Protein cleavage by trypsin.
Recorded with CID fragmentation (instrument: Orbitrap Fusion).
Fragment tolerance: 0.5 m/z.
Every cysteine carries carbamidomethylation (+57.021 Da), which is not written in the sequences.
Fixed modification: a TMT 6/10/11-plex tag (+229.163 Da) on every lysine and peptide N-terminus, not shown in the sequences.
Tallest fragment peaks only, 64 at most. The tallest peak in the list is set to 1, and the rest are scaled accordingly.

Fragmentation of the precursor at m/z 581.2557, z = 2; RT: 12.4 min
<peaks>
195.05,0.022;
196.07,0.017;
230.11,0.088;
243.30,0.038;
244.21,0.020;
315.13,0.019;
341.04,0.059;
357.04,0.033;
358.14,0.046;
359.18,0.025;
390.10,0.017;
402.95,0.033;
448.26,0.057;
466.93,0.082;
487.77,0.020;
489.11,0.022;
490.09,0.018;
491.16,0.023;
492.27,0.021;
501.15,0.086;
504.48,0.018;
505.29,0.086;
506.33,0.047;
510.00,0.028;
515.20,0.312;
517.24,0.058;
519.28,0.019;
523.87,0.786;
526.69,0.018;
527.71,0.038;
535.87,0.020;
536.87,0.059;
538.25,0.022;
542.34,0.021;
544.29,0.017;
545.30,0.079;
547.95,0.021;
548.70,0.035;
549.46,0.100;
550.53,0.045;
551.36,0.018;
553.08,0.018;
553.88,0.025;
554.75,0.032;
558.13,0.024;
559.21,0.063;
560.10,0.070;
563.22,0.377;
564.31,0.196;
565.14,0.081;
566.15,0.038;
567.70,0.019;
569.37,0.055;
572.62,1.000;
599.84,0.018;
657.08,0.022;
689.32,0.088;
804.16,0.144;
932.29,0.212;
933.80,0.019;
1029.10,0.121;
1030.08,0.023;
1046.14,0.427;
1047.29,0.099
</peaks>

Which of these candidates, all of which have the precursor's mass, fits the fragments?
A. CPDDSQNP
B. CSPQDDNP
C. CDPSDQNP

The peptide is CDPSDQNP (C).

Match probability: 0.99
Fragment assignments: {"572.62": "parent-H2O++", "1046.14": "b7", "932.29": "b6", "804.16": "b5", "1047.29": "b7 isotope", "230.11": "y2", "689.32": "b4", "505.29": "b2", "560.10": "y5", "341.04": "y3-NH3", "358.14": "y3", "657.08": "y6"}